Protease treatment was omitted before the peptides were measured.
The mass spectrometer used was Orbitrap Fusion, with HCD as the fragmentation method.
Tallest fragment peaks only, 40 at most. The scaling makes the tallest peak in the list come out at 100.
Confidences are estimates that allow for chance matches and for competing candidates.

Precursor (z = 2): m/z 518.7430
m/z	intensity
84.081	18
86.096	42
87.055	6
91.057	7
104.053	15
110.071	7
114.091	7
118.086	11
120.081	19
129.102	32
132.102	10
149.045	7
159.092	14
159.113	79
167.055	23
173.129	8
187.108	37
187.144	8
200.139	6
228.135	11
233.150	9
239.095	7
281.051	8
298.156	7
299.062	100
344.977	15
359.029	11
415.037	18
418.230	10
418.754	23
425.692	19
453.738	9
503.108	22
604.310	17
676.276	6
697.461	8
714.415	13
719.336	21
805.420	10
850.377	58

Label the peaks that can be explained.
y1 +V (118.086), y4 +KDG (418.230), y5 +W (604.310), y6 +D (719.336), y7 +M (850.377), y7²⁺ (425.692), b2 +SV (187.108), a2 (159.113), imm K-NH3 (84.081), imm M (104.053), imm W (159.092)

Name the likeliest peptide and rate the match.
SVMDWKDGV
Reliability: 0.99

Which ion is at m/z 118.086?
m/z 118.086 is due to y1, that is, the last residue (V), charge 1+.

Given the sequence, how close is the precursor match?
A theoretical m/z of 518.7420 puts the error at +1.8 ppm.